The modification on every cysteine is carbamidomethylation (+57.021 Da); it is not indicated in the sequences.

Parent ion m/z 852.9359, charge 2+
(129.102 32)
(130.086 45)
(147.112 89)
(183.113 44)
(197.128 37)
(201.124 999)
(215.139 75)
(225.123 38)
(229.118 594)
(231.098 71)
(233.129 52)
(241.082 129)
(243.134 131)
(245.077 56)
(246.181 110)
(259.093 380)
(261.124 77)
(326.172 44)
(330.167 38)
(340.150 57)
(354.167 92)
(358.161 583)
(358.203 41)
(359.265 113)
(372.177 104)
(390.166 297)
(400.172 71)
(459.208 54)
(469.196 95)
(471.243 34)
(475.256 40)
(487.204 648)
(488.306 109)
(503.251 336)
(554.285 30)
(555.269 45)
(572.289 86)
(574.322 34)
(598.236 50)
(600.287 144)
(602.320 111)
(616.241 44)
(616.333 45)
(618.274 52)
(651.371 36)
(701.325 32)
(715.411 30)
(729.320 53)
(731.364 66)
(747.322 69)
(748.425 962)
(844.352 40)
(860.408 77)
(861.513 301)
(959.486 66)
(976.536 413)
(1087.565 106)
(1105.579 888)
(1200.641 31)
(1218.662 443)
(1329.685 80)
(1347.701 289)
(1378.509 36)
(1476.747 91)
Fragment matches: y1 +K 147.112, y2 +V 246.181, y3 +L 359.265, y4 +E 488.306, y5 +Y 651.371, y6 +P 748.425, y7 +L 861.513, y8 +D 976.536, y9 +E 1105.579, y10 +I 1218.662, y11 +E 1347.701, y12 +E 1476.747, b2 +DL 229.118, b3 +E 358.161, b4 +E 487.204, b5 +I 600.287, b7 +ED 844.352, y1-H2O 129.102, y1-NH3 130.086, y9-H2O 1087.565, y10-H2O 1200.641, y11-H2O 1329.685, b3-H2O 340.150, b4-H2O 469.196, a2 201.124, a3 330.167, a4 459.208, a5 572.289, internal LE-CO 215.139, internal LE-H2O 225.123, internal EE-CO 231.098, internal PY-CO 233.129, internal EE-H2O 241.082, internal LE 243.134, internal ED 245.077, internal EE 259.093, internal PY 261.124, internal DLP 326.172, internal LEE-H2O 354.167, internal LEE 372.177, internal PYE 390.166, internal IEDL 471.243, internal LPYE 503.251, internal PYELV 602.320
Likeliest peptide: DLEEIEDLPYELVK [0.99]
Modifications: none | Monoisotopic mass: 1703.8505 Da | Mass error: +3.9 ppm | Matched intensity: 91% | Bonds covered: 12 of 13 | Protein: 4Fe-4S binding domain protein (ANACAC_03651, B0MJ46) | Neutral mass: 1703.857 Da | Order not fixed by the main ion series: D1-L2

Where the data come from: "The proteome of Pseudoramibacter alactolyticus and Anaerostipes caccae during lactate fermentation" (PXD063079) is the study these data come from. Species listed for the study: Anaerostipes caccae and Pseudoramibacter alactolyticus. The sample: material: cells; time: mid-exponential phase. Proteins were digested with trypsin. These are HCD spectra acquired on Q Exactive.